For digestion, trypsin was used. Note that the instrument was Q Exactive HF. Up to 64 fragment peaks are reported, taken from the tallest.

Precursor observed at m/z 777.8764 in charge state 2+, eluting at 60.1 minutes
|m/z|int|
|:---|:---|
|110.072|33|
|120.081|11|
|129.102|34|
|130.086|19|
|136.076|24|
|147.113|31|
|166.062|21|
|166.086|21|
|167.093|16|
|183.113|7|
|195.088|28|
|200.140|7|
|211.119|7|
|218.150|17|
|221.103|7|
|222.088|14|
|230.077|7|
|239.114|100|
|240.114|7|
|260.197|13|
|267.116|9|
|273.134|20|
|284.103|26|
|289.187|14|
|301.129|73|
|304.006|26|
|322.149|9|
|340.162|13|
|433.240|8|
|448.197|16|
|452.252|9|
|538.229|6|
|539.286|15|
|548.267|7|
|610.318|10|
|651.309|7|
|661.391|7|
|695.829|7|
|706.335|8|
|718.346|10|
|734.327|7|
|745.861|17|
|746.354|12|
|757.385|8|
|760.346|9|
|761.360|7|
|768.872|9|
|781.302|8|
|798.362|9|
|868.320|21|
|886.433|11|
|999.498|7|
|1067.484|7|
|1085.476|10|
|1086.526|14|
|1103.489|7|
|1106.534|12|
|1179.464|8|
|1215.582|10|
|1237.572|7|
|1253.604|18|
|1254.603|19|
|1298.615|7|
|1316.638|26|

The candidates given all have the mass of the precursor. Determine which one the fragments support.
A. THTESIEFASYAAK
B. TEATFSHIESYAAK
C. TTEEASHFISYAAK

(A)

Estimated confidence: firm
Peak assignments: 110.072 [Imm-H], 120.081 [Imm-F], 129.102 [y(1)-H2O+], 130.086 [y(1)-NH3+], 136.076 [Imm-Y], 147.113 [y(1)+], 200.140 [y(2)-H2O+], 211.119 [a(2)+], 218.150 [y(2)+], 221.103 [b(2)-H2O+], 239.114 [b(2)+], 289.187 [y(3)+], 322.149 [b(3)-H2O+], 340.162 [b(3)+], 452.252 [y(4)+], 538.229 [b(5)-H2O+], 539.286 [y(5)+], 610.318 [y(6)+], 651.309 [b(6)-H2O+], 718.346 [y(13)-H2O++], 757.385 [y(7)+], 768.872 [p-H2O++], 798.362 [b(7)+], 886.433 [y(8)+], 1085.476 [b(10)-H2O+], 1103.489 [b(10)+], 1215.582 [y(11)+], 1298.615 [y(12)-H2O+], 1316.638 [y(12)+]
Looks chimeric with: YHFNDTDTSNVLK (2+), giving 260.197 [y(2)+], 301.129 [b(2)+], 448.197 [b(3)+], 661.391 [y(6)+], 1106.534 [y(10)+], 1253.604 [y(11)+]